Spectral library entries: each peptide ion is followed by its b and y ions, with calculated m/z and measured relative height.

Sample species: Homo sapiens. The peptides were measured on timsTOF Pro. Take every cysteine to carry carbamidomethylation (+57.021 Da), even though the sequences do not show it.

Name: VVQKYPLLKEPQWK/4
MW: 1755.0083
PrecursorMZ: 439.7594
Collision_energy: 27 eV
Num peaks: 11
333.19 62 y2
461.25 79 y3
521.31 100 y8++
558.30 96 y4
569.83 52 y9++
687.35 56 y5
715.41 78 b6
815.44 53 y6
928.53 63 y7
1041.61 42 y8
1138.66 85 y9

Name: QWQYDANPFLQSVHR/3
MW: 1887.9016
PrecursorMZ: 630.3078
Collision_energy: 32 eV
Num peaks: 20
312.18 19 y2
315.15 24 b2
411.25 31 y3
443.20 16 b3
443.75 9 y7++
492.27 55 y8++
498.28 58 y4
549.30 53 y9++
606.27 33 b4
626.34 72 y5
642.33 72 y11++
723.86 16 y12++
739.42 100 y6
787.89 40 y13++
792.33 29 b6
886.49 40 y7
906.37 29 b7
983.54 11 y8
1097.59 21 y9
1168.62 19 y10

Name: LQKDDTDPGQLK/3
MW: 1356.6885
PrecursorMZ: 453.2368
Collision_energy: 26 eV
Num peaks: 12
271.67 52 y5++
351.18 54 b6++
370.24 46 b3
388.26 32 y3
445.28 50 y4
485.27 53 b4
542.33 100 y5
622.81 98 y11++
657.36 57 y6
816.37 58 b7
873.43 46 y8
970.45 31 b9

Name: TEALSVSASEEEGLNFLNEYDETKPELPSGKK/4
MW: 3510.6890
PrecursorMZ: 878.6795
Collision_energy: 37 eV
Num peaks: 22
231.10 46 b2
302.13 68 b3
415.22 49 b4
419.26 34 y4
502.25 47 b5
516.31 35 y5
601.32 65 b6
688.35 50 b7
746.39 53 y13++
810.91 57 y14++
855.49 50 y8
867.93 36 y15++
924.47 58 y16++
998.01 14 y17++
1055.03 62 y18++
1104.51 44 b11
1111.57 86 y19++
1140.08 100 y20++
1204.60 42 y21++
1213.68 23 y11
1333.65 28 y23++
1412.68 94 y25++

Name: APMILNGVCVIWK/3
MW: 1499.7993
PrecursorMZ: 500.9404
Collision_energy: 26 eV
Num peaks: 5
413.22 32 b4
446.28 52 y3
488.26 100 y8++
697.37 53 b7
705.38 67 y5

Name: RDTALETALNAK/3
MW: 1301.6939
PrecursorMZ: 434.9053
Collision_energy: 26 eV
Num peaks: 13
272.14 17 b2
279.16 35 b5++
332.19 16 y3
373.18 47 b3
444.22 100 b4
445.28 17 y4
465.77 4 y9++
516.29 9 y10++
516.31 83 y5
557.30 55 b5
617.36 29 y6
686.35 42 b6
746.40 55 y7

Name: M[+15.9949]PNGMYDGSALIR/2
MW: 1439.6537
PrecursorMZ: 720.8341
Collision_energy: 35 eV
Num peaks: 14
245.10 53 b2
288.20 28 y2
359.14 28 b3
401.29 40 y3
416.16 42 b4
472.32 78 y4
559.36 26 y5
616.38 100 y6
710.26 35 b6
731.40 41 y7
894.47 43 y8
1025.51 5 y9
1082.53 26 y10
1196.57 40 y11

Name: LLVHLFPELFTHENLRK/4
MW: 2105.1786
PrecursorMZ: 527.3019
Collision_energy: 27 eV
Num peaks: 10
449.25 83 y7++
463.30 52 b4
576.39 9 b5
579.32 58 y9++
659.38 65 y5
692.37 100 y11++
723.46 64 b6
796.44 77 y6
897.49 24 y7
949.55 71 b8

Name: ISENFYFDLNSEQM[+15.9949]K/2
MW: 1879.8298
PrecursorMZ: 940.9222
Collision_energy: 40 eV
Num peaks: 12
294.15 100 y2
422.21 9 y3
444.21 95 b4
591.28 38 b5
638.28 17 y5
752.32 44 y6
754.34 96 b6
865.41 45 y7
980.44 39 y8
1016.44 27 b8
1127.50 95 y9
1290.57 27 y10

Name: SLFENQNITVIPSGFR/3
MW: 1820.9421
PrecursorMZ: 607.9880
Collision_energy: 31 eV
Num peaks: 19
282.15 34 y5++
338.69 12 y6++
379.21 3 y3
388.23 9 y7++
466.24 37 y4
477.23 12 b4
552.31 15 y10++
563.29 100 y5
591.28 8 b5
676.38 27 y6
719.34 13 b6
775.45 11 y7
833.38 19 b7
876.49 37 y8
946.46 4 b8
989.58 8 y9
1047.51 11 b9
1103.62 8 y10
1231.68 9 y11